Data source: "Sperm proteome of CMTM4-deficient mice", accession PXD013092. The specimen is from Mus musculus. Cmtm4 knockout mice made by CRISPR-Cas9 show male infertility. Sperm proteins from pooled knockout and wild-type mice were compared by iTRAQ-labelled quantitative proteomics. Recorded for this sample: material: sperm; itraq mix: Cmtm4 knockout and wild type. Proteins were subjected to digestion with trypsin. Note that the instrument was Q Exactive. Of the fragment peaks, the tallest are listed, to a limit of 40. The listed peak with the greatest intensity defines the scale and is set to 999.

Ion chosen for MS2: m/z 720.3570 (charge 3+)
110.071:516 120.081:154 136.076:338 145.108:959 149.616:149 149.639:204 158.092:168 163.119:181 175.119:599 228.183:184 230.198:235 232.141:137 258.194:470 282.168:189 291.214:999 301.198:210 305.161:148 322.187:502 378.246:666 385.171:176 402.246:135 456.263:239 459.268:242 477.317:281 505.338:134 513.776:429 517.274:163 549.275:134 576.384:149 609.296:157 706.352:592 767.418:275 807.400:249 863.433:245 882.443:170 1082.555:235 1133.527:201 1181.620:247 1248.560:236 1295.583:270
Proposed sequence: [iTRAQ4plex]-HIK[iTRAQ4plex]EN[Deamidated]DYYTPTGEFR [0.95]
Elemental formula: C92[13C]6H143N23[15N]2O30
Theoretical neutral mass: 2158.0575 Da
Explained intensity: 50%
Protein: Dolichyl-diphosphooligosaccharide--protein glycosyltransferase subunit STT3A (Stt3a, P46978)
Position in protein: 611-625
Species: Mus musculus
Precursor neutral mass: 2158.049 Da
Order not fixed by the main ion series: I2-N5, T11-E13
Ions assigned: H immonium (110.07), F immonium (120.08), Y immonium (136.08), cleaved tag (145.11), y1-NH3 (158.09), y1 (175.12), b1 (282.17), y2-NH3 (305.16), y2 (322.19), int(PTGE) (385.17), b5²⁺ (456.26), b6²⁺ (513.78), int(K[iTRAQ4plex]EN[Deamidated]) (517.27), y5 (609.30), y6 (706.35), y7 (807.40), y9 (1133.53), y10 (1248.56)